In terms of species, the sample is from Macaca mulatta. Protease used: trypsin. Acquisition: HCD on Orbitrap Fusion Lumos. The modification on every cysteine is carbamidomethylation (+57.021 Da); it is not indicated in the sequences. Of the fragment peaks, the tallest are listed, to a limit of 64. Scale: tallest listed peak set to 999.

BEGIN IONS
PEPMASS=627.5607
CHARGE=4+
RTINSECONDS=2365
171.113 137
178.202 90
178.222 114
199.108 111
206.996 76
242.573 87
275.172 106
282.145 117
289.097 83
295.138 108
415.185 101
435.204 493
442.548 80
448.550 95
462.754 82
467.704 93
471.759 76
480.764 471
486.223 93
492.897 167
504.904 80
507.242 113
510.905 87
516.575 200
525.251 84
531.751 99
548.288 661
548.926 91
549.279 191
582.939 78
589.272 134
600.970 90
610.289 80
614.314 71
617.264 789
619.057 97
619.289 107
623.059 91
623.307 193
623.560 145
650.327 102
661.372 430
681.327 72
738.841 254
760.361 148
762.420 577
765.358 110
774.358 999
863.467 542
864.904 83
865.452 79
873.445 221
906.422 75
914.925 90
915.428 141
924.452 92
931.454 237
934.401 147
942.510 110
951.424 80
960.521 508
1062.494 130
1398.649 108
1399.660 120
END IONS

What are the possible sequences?
YRCHPGYKPTTDAPTTLICQK, high

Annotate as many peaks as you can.
ion	m/z
b13++	774.358
b4	617.264
y4	548.288
y6	762.420
y7	863.467
y8	960.521
y3	435.204
y8++	480.764
y5	661.372
b12++	738.841
b13+++	516.575
precursor-NH3++++	623.307
b12+++	492.897
b7	934.401
precursor-NH3++++ isotope	623.560
b16-NH3++	915.428
PT-CO internal	171.113
a4	589.272
b8	1062.494
PT internal	199.108
y8-H2O	942.510
b13-H2O++	765.358
y2	275.172
PTTD internal	415.185
b8++	531.751
b7++	467.704
PTTDA internal	486.223
b14+++	548.926
precursor-H2O++++	623.059
b16-H2O++	914.925
CQ internal	289.097
b15-NH3++	864.904
y8-H2O++	471.759
b11++	681.327

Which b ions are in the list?
b4, b7, b8, b11, b12, b13 and b14.

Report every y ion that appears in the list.
y2, y3, y4, y5, y6, y7 and y8.

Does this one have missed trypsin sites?
Total missed: 1 (after R2).

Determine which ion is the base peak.
m/z 774.358, ion b13++, the first 13 residues (YRCHPGYKPTTDA), charge 2+.